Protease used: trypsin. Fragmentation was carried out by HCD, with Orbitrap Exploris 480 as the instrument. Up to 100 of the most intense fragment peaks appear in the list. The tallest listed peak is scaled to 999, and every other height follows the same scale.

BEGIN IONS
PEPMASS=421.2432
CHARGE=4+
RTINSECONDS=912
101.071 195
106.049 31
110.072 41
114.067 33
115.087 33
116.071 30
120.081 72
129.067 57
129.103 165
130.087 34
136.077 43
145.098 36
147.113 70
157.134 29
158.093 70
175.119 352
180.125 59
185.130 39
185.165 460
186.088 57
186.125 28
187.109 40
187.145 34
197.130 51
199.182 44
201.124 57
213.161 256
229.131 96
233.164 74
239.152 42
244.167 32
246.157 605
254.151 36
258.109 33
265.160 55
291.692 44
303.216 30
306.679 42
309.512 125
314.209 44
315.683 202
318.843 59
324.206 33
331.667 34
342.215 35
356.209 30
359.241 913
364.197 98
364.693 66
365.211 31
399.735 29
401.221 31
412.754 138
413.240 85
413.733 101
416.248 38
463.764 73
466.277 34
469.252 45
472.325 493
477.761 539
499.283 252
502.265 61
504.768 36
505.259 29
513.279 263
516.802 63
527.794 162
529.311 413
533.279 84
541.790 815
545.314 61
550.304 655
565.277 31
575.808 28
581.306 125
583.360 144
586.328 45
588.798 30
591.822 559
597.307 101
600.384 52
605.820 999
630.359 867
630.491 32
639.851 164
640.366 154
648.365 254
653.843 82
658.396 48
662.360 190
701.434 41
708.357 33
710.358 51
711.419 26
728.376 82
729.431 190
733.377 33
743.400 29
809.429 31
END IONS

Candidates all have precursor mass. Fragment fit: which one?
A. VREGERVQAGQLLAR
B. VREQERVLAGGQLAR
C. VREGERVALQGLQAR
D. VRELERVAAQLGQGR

Option A, VREGERVQAGQLLAR.

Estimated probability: 99%
Ion assignments: b11^2+ at 605.820, y3 at 359.241, b10^2+ at 541.790, y2 at 246.157, b8^2+ at 477.761, y4 at 472.325, y1 at 175.119, b9^2+ at 513.279, immonium Q at 101.071, b12^2+ at 662.360, y5-NH3 at 583.360, b7^2+ at 413.733, b11-NH3^2+ at 597.307, b6^2+ at 364.197, y2-NH3 at 229.131, b10-NH3^2+ at 533.279, b12-NH3^2+ at 653.843, b2-NH3^2+ at 120.081, y1-NH3 at 158.093, y3^2+ at 180.125, b8^3+ at 318.843, internal AG at 129.067, internal GQ at 186.088, y5 at 600.384, b6-NH3 at 710.358, b8-NH3^2+ at 469.252, b2-NH3 at 239.152, internal LA at 185.130, b9-NH3^2+ at 504.768, y3-NH3 at 342.215, b7-NH3 at 809.429, y7-NH3^2+ at 356.209, internal LA-CO at 157.134, y7-NH3 at 711.419